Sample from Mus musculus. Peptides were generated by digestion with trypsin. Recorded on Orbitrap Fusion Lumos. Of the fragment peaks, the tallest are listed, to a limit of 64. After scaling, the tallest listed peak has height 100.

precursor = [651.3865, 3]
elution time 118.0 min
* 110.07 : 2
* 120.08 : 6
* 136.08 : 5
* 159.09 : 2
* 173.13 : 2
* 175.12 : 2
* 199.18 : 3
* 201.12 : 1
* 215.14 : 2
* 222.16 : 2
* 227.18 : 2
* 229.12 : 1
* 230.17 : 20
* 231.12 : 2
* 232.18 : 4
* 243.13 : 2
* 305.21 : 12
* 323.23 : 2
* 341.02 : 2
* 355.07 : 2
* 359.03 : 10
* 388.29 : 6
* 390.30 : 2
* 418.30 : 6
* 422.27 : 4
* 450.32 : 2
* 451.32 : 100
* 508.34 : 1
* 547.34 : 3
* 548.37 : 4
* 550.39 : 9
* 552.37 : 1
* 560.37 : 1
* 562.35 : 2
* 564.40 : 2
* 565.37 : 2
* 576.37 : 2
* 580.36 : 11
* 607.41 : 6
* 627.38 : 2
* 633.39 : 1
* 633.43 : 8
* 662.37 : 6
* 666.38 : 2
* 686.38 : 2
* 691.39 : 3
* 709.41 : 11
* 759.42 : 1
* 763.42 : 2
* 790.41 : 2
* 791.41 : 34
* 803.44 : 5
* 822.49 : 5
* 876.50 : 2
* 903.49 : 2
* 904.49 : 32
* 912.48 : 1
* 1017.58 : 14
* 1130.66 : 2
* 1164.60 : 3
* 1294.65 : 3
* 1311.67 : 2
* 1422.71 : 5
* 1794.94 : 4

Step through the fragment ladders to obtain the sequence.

Given a precursor m/z of 651.3865 and a charge of 3+, the neutral mass equals 1951.138 Da.

y series, read from the C-terminus, starting from water plus a proton (19.018):
y1 451.32: +432.30 = K(+304.21)
y2 580.36: +129.04 = E
y3 709.41: +129.05 = E
y4 822.49: +113.08 = L/I
End of the y ladder to MH+: 1129.65 = a gap (residues unknown)

Beginning at a proton (1.007), read the b ions from the N-terminus:
b1 418.30: +417.29 = L/I with the terminal +304.21
b2 547.34: +129.04 = E
b3 662.37: +115.03 = D
b4 791.41: +129.04 = E
b5 904.49: +113.08 = L/I
b6 1017.58: +113.09 = L/I
b7 1130.66: +113.08 = L/I

The peptide [TMTpro]-LEDEILLLEEK[TMTpro] is the match, with a theoretical mass of 1951.137 Da. The steps do not tell L from I, so the letters chosen there are not shown by the ladders.

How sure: 99%
Assignments:
* 199.18 = int. IL-CO
* 215.14 = int. EI-CO
* 227.18 = int. IL
* 243.13 = int. EI
* 305.21 = whole tag
* 390.30 = a1
* 418.30 = b1
* 451.32 = y1
* 547.34 = b2
* 562.35 = y2-H2O
* 580.36 = y2
* 662.37 = b3
* 691.39 = y3-H2O
* 709.41 = y3
* 759.42 = y10-NH3 2+
* 763.42 = a4
* 791.41 = b4
* 822.49 = y4
* 876.50 = a5
* 904.49 = b5
* 1017.58 = b6
* 1130.66 = b7